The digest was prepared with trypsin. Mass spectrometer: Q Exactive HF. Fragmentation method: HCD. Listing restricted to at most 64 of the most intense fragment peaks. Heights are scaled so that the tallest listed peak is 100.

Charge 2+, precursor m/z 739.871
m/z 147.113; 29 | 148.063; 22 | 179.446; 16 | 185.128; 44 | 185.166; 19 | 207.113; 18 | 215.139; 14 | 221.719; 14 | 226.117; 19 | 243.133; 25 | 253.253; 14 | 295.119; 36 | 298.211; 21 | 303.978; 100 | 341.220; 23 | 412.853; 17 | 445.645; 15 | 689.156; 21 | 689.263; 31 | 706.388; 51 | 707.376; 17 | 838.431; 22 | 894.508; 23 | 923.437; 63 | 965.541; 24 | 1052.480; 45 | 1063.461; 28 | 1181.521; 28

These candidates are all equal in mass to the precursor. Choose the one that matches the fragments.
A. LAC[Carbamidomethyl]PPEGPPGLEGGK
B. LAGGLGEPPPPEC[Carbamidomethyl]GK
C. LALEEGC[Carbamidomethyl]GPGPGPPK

LALEEGC[Carbamidomethyl]GPGPGPPK, candidate C.

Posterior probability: 99%
Peak labels:
923.44 → y10
706.39 → y8
1052.48 → y11
185.13 → b2
147.11 → y1
1181.52 → y12
341.22 → y3
298.21 → b3